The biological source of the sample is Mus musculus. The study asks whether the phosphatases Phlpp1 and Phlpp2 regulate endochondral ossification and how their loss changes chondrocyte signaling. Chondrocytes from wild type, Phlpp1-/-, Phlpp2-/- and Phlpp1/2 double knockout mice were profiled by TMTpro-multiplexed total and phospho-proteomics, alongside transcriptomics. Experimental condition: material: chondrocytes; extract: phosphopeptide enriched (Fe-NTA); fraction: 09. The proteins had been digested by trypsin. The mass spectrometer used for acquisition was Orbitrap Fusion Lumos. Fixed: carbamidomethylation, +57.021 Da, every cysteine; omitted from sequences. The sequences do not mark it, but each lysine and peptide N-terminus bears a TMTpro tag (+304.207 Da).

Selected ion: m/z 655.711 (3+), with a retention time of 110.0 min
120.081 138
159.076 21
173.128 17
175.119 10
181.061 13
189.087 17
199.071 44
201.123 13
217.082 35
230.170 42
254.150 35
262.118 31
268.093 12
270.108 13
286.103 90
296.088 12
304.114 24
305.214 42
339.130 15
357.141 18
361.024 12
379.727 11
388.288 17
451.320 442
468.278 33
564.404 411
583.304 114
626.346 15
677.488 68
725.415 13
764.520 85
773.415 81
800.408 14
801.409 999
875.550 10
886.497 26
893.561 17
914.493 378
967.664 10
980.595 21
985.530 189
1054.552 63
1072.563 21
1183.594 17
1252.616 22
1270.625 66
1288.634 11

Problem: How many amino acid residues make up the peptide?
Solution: The peptide is 12 residues long.

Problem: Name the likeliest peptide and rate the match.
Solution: YDAFLASESLIK
Posterior probability: 99%

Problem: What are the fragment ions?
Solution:
- b4, 801.409
- y1, 451.320
- y2, 564.404
- b5, 914.493
- b6, 985.530
- imm. F, 120.081
- b2, 583.304
- internal SES-18, 286.103
- y4, 764.520
- a4, 773.415
- y3, 677.488
- b9-18, 1270.625
- b7-18, 1054.552
- internal SE-18, 199.071
- intact tag, 305.214
- internal SE, 217.082
- b1, 468.278
- a5, 886.497
- internal SES, 304.114
- internal AS, 159.076
- b7, 1072.563
- y6, 980.595
- internal SL-28, 173.128
- b8-18, 1183.594
- y5, 893.561
- internal SE-28, 189.087
- a3, 626.346
- internal SL, 201.123
- b9, 1288.634
- y5-18, 875.550

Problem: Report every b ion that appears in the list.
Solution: b1, b2, b4, b5, b6, b7 and b9.

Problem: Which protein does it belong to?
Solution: Large ribosomal subunit protein uL1 (Rpl10a, P53026), residues 107 to 118.

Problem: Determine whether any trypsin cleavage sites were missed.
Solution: The peptide contains none.

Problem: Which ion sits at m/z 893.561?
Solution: m/z 893.561 corresponds to y5, i.e. the last 5 residues (ESLIK), charge 1+.